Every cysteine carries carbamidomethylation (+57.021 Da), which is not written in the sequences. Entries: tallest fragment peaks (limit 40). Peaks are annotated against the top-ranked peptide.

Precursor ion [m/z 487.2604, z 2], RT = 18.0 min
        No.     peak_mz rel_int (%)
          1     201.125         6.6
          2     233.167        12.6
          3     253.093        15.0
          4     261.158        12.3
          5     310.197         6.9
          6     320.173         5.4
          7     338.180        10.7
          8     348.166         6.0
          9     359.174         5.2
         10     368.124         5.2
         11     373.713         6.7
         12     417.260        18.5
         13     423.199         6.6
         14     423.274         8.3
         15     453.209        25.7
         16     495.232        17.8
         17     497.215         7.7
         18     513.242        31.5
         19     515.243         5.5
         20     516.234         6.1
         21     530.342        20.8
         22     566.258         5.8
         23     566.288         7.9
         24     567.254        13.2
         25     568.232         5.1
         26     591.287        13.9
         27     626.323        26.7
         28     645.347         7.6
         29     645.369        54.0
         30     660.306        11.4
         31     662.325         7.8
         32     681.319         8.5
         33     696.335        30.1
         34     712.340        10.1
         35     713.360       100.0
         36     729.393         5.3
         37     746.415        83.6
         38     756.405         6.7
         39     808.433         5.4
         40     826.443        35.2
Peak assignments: 513.242 = y4; 626.323 = y5 +L; 826.443 = y7 +LS; 261.158 = b2 +FL; 713.360 = b6; 495.232 = y4-H2O; 696.335 = y6-NH3; 808.433 = y7-H2O; 233.167 = a2; 320.173 = int SLH-H2O; 338.180 = int SLH; 453.209 = int SLHD
Best match: FLSLHDNK
Assignment confidence: 90%
Runners-up: FIFLDYR 5%
The fragments do not clearly separate these candidates.
Modified residues: none; Matched intensity: 46%; Backbone bonds with an ion: 5 of 7; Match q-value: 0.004; Observed mass: 972.506 Da; Order not shown by the fragments: H5-D6, N7-K8

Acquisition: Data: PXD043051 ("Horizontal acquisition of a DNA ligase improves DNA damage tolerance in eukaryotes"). The sample was obtained from Adineta vaga. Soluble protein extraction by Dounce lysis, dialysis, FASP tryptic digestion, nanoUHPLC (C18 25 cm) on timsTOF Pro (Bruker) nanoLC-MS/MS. The sample: material: whole animal soluble protein extract. Peptides were generated by digestion with trypsin. Which instrument? timsTOF Pro.